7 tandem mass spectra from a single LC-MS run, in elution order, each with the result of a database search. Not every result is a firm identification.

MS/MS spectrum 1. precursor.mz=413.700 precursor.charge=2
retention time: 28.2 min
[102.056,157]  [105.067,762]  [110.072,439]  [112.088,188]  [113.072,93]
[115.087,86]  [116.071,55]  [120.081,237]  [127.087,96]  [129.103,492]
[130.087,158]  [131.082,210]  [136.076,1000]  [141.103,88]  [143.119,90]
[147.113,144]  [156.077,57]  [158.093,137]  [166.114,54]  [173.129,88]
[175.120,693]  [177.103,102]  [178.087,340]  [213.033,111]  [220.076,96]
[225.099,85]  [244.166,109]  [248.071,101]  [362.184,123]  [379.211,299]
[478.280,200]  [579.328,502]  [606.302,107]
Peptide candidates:
* SC(cam)TVGFR (confidence 95%)
Fragment annotation: 175.12 y1; 579.33 y5; 379.21 y3; 120.08 imm(F); 478.28 y4; 112.09 imm(R-NH3); 158.09 y1-NH3; 362.18 y3-NH3; 248.07 b2; 220.08 a2

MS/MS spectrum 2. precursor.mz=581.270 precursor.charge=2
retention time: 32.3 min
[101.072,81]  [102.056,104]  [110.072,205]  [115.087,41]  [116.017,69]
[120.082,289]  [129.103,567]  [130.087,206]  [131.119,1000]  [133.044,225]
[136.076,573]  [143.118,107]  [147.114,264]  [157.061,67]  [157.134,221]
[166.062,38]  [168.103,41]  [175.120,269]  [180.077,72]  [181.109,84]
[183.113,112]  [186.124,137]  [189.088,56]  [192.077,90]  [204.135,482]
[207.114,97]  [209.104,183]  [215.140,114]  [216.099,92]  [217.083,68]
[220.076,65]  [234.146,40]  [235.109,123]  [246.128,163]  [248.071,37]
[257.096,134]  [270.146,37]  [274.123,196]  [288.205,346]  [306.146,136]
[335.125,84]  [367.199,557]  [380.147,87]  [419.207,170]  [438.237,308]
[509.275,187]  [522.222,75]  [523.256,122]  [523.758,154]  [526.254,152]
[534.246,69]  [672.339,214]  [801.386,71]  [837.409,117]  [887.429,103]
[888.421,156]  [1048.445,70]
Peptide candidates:
* IC(cam)SQ(deam)YAAYGK (confidence 50%)
* LC(cam)SQ(deam)YAAYGK (confidence 50%)
Fragment annotation, taking the likeliest candidate: 136.08 imm(Y); 129.10 y1-H2O; 367.20 y3; 204.14 y2; 438.24 y4; 147.11 y1; 133.04 imm(C(cam)); 672.34 y6; 130.09 y1-NH3; 274.12 b2; 509.28 y5; 246.13 a2; 888.42 y8; 186.12 y2-H2O; 306.15 internal YAA; 380.15 internal SQ(deam)Y; 801.39 y7; 1048.45 y9

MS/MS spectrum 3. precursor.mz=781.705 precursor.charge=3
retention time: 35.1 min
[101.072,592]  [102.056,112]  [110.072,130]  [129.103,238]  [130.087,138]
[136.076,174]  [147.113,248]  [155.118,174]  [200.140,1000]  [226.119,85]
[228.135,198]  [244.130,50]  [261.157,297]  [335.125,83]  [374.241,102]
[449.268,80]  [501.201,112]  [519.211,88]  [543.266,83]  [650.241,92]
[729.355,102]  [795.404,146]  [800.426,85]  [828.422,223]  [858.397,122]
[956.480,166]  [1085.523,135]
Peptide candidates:
* (cam)-AVSDRELQEM(ox)STQGSNYINK (confidence 40%)
* something else (confidence 60%)
Fragment annotation: 200.14 a2; 101.07 a1; 261.16 y2; 147.11 y1; 129.10 y1-H2O; 828.42 b7; 228.14 b2; 136.08 imm(Y); 956.48 b8; 795.40 y7; 130.09 y1-NH3; 1085.52 b9; 102.06 imm(E); 374.24 y3; 800.43 a7; 543.27 b9 2+; 244.13 y2-NH3

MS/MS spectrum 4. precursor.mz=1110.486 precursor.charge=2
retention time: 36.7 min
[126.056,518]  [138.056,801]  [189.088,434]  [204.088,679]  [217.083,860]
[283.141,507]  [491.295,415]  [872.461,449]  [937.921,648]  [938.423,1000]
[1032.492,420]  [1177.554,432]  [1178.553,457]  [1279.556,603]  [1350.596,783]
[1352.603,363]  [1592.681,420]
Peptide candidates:
* SEEPANNQASC(cam)C(cam)FSFTSRK (confidence 90%)
Fragment annotation: 938.42 y16 2+ iso1; 217.08 b2; 1350.60 y11; 937.92 y16 2+; 1279.56 y10; 283.14 internal PAN; 872.46 y7; 189.09 a2; 1032.49 y8; 1592.68 y13; 491.30 y4

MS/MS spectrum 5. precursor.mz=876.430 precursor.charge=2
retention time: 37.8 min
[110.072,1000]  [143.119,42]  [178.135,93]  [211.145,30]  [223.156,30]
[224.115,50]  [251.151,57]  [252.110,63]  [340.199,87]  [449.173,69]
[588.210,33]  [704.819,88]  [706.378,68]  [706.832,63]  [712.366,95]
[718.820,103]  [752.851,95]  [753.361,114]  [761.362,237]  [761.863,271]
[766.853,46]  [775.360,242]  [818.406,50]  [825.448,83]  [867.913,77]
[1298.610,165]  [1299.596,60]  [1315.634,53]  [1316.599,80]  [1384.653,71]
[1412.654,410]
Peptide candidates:
* LPESERLPC(cam)SENHLA (confidence 80%)
* something else (confidence 20%)
Fragment annotation: 110.07 imm(H); 1412.65 b12; 775.36 b13 2+; 1298.61 b11; 712.37 b6; 340.20 y3; 825.45 b7; 867.91 p-NH3 2+; 1384.65 a12; 706.83 b12 2+; 252.11 internal NH; 251.15 internal HL; 224.12 internal NH-CO; 766.85 b13-NH3 2+; 588.21 internal PC(cam)SEN; 211.15 b2; 223.16 internal HL-CO

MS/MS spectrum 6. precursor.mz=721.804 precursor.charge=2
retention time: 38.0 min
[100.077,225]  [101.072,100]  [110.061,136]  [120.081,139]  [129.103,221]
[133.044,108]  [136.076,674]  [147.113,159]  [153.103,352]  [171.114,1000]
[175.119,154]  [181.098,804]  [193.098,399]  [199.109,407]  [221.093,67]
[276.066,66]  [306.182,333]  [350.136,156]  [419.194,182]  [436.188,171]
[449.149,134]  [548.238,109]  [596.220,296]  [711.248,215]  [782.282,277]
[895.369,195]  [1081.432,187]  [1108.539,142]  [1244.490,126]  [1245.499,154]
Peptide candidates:
* (+26)-ATYGELADC(cam)C(cam)EK (confidence 85%)
* something else (confidence 15%)
Fragment annotation: 171.11 a2; 181.10 b2-H2O; 136.08 imm(Y); 199.11 b2; 193.10 internal YG-CO; 596.22 y4; 782.28 y6; 129.10 y1-H2O; 711.25 y5; 895.37 y7; 1081.43 y9; 419.19 b4; 436.19 y3; 147.11 y1; 350.14 internal YGE; 1245.50 y10 iso1; 1244.49 y10; 548.24 b5; 133.04 imm(C(cam)); 221.09 internal YG; 276.07 internal DC(cam)

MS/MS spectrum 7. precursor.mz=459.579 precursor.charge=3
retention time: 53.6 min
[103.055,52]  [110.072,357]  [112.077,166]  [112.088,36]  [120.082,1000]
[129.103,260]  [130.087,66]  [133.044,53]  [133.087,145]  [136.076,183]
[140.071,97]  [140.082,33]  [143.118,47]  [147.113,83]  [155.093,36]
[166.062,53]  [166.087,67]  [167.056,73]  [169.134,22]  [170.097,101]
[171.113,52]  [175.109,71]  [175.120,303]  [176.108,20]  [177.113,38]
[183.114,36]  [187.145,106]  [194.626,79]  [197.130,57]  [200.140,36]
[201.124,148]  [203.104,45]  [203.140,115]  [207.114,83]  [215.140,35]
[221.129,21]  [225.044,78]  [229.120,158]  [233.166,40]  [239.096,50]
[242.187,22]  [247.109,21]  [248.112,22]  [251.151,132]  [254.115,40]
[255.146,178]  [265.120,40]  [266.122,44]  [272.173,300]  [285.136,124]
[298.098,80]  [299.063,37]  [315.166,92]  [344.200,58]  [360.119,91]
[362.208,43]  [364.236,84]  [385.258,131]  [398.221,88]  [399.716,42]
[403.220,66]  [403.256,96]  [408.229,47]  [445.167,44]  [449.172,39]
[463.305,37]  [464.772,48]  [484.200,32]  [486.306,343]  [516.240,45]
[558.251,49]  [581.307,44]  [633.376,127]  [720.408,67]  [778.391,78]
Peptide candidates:
* LFHC(cam)VSFTLPR (confidence 99%)
Fragment annotation: 120.08 imm(F); 110.07 imm(H); 486.31 y4; 175.12 y1; 272.17 y2; 255.15 y2-NH3; 385.26 y3; 633.38 y5; 285.14 internal FH; 187.15 internal TL-CO; 398.22 b3; 298.10 internal HC(cam); 720.41 y6; 344.20 internal FTL-H2O; 197.13 internal TL-H2O; 133.04 imm(C(cam)); 558.25 b4; 445.17 internal FHC(cam); 362.21 internal FTL; 233.17 a2; 112.09 imm(R-NH3); 215.14 internal TL; 484.20 internal HC(cam)VS

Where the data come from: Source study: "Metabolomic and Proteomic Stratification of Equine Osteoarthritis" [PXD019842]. The sample was prepared from Equus caballus. Experimental condition: material: synovial fluid; extract: ProteoMiner depleted. Proteins were digested with trypsin. Spectrometer: Q Exactive.